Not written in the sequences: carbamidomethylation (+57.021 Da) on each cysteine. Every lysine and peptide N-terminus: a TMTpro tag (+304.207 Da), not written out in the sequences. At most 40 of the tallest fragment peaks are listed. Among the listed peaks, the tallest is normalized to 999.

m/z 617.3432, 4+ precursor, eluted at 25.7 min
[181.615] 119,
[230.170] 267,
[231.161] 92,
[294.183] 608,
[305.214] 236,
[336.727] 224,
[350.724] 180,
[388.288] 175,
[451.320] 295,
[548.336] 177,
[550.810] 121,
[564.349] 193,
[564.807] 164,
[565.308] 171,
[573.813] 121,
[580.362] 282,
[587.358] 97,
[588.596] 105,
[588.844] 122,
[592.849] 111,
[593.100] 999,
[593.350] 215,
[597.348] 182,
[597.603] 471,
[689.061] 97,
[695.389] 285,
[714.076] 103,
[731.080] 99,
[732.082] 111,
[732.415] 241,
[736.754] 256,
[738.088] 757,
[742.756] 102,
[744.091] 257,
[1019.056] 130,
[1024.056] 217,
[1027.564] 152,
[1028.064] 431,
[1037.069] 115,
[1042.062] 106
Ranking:
1. RGS(ph)IGENQIKDEK 0.99
Mods: phosphorylation on S3; Chemical formula: C84[13C]21H180N23[15N]6O35P; Bonds covered: 5 of 12; Species: Homo sapiens; Measured neutral mass: 2465.344 Da; Residues whose order the peaks leave open: G2-I9
Assigned peaks:
[181.615] 119 = ?,
[230.170] 267 = ?,
[231.161] 92 = b1++,
[294.183] 608 = b3-H3PO4++,
[305.214] 236 = whole tag,
[336.727] 224 = ?,
[350.724] 180 = b4-H3PO4++,
[388.288] 175 = ?,
[451.320] 295 = y1,
[548.336] 177 = ?,
[550.810] 121 = ?,
[564.349] 193 = y4++,
[564.807] 164 = b8-H3PO4++,
[565.308] 171 = b8-H3PO4++ isotope,
[573.813] 121 = ?,
[580.362] 282 = y2,
[587.358] 97 = b3-H3PO4,
[588.596] 105 = ?,
[588.844] 122 = ?,
[592.849] 111 = precursor-H3PO4++++,
[593.100] 999 = ?,
[593.350] 215 = ?,
[597.348] 182 = ?,
[597.603] 471 = ?,
[689.061] 97 = ?,
[695.389] 285 = y3,
[714.076] 103 = ?,
[731.080] 99 = ?,
[732.082] 111 = ?,
[732.415] 241 = ?,
[736.754] 256 = ?,
[738.088] 757 = ?,
[742.756] 102 = ?,
[744.091] 257 = ?,
[1019.056] 130 = ?,
[1024.056] 217 = ?,
[1027.564] 152 = ?,
[1028.064] 431 = ?,
[1037.069] 115 = ?,
[1042.062] 106 = ?

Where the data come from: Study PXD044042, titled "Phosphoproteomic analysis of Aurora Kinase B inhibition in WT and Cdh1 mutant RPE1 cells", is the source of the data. Source species: Homo sapiens. The sample: strain: RPE1; material: cells; tmt mix: wild type and Cdh1 mutant, barasertib and untreated. Digestion protease: trypsin. Instrument: Orbitrap Eclipse; fragmentation: HCD.